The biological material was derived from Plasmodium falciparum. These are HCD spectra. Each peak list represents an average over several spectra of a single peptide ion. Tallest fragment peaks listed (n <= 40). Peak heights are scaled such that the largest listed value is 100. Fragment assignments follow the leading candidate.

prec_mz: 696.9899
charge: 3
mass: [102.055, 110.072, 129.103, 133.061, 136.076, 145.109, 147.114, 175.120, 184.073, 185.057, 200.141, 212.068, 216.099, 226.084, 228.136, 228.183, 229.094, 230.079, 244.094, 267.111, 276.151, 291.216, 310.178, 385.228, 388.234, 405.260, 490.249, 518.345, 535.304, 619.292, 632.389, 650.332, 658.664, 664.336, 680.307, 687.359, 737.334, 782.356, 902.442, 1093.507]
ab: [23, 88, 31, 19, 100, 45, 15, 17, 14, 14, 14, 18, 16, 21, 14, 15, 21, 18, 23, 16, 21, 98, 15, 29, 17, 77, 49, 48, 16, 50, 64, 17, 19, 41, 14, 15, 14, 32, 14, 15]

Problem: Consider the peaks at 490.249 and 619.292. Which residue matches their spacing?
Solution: Gap: 129.043 | Match: glutamate (E) | Residue mass: 129.043

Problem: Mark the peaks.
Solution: 136.076 Imm-Y, 291.216 y1, 110.072 Imm-H, 405.260 y2, 632.389 y4, 619.292 b4, 490.249 b3, 518.345 y3, 145.109 intact tag, 664.336 precursor-H3PO4(3+), 782.356 b5, 385.228 y5(2+), 102.055 Imm-E, 276.151 b1, 388.234 y2-NH3, 267.111 internal EH, 1093.507 b8-H3PO4, 680.307 b10-H3PO4(2+), 200.141 internal NI-CO, 737.334 b11-H3PO4(2+), 228.136 internal NI

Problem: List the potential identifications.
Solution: [+144.1021]-MVDEYIT[+79.9663]DEHNINK[+144.1021] (prob. 99%)

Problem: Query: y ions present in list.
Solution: y1, y2, y3, y4 and y5.

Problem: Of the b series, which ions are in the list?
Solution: b1, b3, b4 and b5.

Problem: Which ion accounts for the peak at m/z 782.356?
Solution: Identity of m/z 782.356: b5 - the first 5 residues (MVDEY), charge 1+.